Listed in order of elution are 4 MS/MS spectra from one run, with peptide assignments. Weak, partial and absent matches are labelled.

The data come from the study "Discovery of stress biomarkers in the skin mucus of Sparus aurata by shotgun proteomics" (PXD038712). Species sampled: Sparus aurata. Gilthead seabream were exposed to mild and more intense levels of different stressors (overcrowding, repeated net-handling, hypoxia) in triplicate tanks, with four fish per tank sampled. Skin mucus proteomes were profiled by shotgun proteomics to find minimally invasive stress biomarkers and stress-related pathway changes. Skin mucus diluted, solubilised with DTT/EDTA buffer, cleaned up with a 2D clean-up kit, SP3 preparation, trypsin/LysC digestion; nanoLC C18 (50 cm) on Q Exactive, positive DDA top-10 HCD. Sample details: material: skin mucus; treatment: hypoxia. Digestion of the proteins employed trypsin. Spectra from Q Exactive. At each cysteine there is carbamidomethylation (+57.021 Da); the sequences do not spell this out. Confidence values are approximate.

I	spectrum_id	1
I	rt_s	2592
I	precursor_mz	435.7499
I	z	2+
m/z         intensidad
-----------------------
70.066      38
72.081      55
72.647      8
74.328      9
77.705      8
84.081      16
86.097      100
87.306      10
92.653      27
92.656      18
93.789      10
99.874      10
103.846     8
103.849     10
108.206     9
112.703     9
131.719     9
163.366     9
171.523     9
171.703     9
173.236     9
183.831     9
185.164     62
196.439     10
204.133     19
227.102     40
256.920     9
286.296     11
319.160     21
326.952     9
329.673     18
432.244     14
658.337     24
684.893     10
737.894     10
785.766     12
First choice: no peptide assigned
Measured neutral mass: 869.485 Da

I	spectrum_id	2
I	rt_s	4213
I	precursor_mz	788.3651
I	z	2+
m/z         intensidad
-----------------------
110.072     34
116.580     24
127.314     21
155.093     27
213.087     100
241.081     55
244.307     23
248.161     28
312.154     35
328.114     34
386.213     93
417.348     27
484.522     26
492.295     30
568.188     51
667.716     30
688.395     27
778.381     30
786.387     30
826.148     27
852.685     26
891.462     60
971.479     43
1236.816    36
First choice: no peptide assigned
Measured neutral mass: 1574.716 Da

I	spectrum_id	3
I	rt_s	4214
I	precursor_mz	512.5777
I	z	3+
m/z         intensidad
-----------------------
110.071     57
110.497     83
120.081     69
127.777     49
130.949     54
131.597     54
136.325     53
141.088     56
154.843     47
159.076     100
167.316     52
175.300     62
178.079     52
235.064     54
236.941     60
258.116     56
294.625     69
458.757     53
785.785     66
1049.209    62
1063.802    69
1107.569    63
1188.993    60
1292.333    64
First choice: no confident match
Measured neutral mass: 1534.711 Da

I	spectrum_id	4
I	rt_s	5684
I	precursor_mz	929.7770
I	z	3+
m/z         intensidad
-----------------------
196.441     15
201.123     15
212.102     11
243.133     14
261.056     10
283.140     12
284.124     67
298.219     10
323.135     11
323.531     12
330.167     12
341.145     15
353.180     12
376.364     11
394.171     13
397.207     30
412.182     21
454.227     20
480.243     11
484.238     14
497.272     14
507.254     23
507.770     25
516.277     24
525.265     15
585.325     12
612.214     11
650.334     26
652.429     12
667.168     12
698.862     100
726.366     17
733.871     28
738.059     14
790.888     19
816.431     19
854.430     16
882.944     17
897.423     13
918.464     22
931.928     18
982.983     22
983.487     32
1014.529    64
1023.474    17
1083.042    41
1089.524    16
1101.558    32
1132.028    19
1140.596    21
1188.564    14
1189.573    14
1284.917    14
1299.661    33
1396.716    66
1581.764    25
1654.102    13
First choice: none found
Measured neutral mass: 2786.309 Da